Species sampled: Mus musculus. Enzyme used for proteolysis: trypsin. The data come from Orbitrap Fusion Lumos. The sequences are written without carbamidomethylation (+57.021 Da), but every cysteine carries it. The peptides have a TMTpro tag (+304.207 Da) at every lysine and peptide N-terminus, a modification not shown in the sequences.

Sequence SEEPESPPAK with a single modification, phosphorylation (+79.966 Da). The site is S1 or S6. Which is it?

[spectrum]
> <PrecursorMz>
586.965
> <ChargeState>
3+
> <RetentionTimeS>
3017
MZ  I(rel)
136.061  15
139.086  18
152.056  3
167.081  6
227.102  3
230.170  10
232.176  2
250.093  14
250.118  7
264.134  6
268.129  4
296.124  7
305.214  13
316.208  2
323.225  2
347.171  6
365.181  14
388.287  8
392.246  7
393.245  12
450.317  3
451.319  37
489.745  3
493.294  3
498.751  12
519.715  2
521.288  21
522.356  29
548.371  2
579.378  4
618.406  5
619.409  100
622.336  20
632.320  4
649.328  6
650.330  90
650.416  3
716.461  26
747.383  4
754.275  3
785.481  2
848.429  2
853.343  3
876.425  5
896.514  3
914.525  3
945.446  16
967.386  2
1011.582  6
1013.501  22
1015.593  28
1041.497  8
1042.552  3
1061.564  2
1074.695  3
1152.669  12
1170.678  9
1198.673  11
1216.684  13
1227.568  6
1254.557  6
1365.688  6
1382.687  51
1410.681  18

Localization to S6 is in line with b1 at 392.246, b2 at 521.288 and b3 at 650.330; localization to S1 is not. The peptide is SEEPES(+79.97)PPAK; the site is S6.

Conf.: very strong, 99%
Identified fragments:
227.10  internal EP
305.21  whole tag
392.25  b1
393.25  y5-H3PO4 2+
451.32  y1
493.29  a2
521.29  b2
522.36  y2
619.41  y3
622.34  a3
632.32  b3-H2O
650.33  b3
716.46  y4
747.38  b4
785.48  y5-H3PO4
848.43  a5
876.43  b5
914.53  y6-H3PO4
945.45  b6-H3PO4
1011.58  y7-H3PO4